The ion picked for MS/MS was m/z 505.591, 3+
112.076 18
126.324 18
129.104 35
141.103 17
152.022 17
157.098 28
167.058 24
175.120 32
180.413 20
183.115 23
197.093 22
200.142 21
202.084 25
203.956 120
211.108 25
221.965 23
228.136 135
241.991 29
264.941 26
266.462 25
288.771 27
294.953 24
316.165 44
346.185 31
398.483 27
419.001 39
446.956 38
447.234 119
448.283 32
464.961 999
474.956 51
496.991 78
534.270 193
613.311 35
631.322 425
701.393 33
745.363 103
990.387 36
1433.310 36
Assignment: INVNSELNPSTGNR [0.99]
Modified residues: none
Intensity explained: 38%
Cleavages seen: 7 of 13
Fragment ions: 175.12 y1, 346.19 y3, 447.23 y4, 534.27 y5, 631.32 y6, 316.17 y6^2, 745.36 y7, 228.14 b2, 613.31 y6-H2O, 211.11 b2-NH3, 200.14 a2

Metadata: Species sampled: Homo sapiens. Which fragmentation method? HCD.